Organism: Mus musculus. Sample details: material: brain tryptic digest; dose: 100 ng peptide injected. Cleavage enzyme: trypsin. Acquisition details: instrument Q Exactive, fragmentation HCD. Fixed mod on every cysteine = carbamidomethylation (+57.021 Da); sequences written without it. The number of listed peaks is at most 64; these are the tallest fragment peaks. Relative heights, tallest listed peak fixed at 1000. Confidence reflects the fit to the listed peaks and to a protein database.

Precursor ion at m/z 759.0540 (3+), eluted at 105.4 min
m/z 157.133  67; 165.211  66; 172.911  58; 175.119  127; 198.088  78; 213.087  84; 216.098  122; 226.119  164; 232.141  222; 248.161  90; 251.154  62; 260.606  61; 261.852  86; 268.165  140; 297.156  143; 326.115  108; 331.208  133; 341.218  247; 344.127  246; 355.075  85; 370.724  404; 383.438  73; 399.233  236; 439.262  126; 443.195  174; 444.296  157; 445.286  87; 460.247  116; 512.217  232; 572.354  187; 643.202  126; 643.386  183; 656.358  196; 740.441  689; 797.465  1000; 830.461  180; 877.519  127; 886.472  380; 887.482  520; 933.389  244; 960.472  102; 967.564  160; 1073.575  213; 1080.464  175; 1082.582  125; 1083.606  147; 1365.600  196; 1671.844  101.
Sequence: VGPDSQFSDFLDGLGPAQLVGR, probability 0.99
Modified residues: none
Error: +5.3 ppm
Matched intensity: 58%
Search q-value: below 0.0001
Protein: Regulating synaptic membrane exocytosis protein 1 (Rims1, Q99NE5)
Protein's organism: Mus musculus
Order not shown by the fragments: V1-D9
Fragment annotation:
m/z 157.133  67 <none>; 165.211  66 <none>; 172.911  58 <none>; 175.119  127 <y1>; 198.088  78 <int. SQ-H2O>; 213.087  84 <int. PD>; 216.098  122 <int. SQ>; 226.119  164 <int. GPA>; 232.141  222 <y2>; 248.161  90 <none>; 251.154  62 <none>; 260.606  61 <none>; 261.852  86 <none>; 268.165  140 <int. LGP>; 297.156  143 <int. PAQ>; 326.115  108 <none>; 331.208  133 <y3>; 341.218  247 <int. QLV>; 344.127  246 <none>; 355.075  85 <none>; 370.724  404 <y7++>; 383.438  73 <none>; 399.233  236 <y8++>; 439.262  126 <none>; 443.195  174 <none>; 444.296  157 <y4>; 445.286  87 <none>; 460.247  116 <none>; 512.217  232 <none>; 572.354  187 <y5>; 643.202  126 <none>; 643.386  183 <y6>; 656.358  196 <none>; 740.441  689 <y7>; 797.465  1000 <y8>; 830.461  180 <none>; 877.519  127 <none>; 886.472  380 <none>; 887.482  520 <none>; 933.389  244 <b9>; 960.472  102 <none>; 967.564  160 <y10>; 1073.575  213 <none>; 1080.464  175 <b10>; 1082.582  125 <y11>; 1083.606  147 <none>; 1365.600  196 <b13>; 1671.844  101 <none>.